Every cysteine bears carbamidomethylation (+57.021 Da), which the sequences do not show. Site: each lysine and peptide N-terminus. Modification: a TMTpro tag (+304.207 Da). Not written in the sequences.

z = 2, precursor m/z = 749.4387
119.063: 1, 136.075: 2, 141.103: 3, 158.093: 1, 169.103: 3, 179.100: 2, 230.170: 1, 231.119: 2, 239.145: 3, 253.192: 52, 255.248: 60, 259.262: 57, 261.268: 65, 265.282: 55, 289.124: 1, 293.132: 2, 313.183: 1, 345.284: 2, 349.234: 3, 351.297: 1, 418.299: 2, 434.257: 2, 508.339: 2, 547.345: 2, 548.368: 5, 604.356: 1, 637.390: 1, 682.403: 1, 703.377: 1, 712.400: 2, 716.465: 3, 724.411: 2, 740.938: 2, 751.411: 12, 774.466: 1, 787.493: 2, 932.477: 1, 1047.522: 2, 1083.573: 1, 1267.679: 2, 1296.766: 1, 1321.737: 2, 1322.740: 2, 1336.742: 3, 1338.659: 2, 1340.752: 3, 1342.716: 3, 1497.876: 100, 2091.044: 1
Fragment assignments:
ion	m/z
y2 +GK	508.339
y3 +E	637.390
y4 +S	724.411
b1 +E	434.257
b2 +L	547.345
b3 +G	604.356
b5 +GL	774.466
p-NH3(2+)	740.938
p	1497.876
Ranked matches: {"ELGGLSEGK": 0.90}
PTMs: only the fixed ones | Calculated mass: 1496.8696 Da | Mass error: -4.5 ppm | Protein match: 15-oxoprostaglandin 13-reductase (Ptgr3, A0A8C2N5X5) | Organism: Cricetulus griseus | Precursor neutral mass: 1496.863 Da | Order not shown by the fragments: G4-L5, G8-K9

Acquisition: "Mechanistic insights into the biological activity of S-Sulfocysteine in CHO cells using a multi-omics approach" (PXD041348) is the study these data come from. The sample originates from Cricetulus griseus. Sample conditions: run type: fraction series; strain: CHO-K1 GS; material: cells; extract: tryptic peptides, high pH reversed-phase fraction; fraction: fraction 2. The protein sample was treated with trypsin for digestion. Mass spectrometer: timsTOF Pro.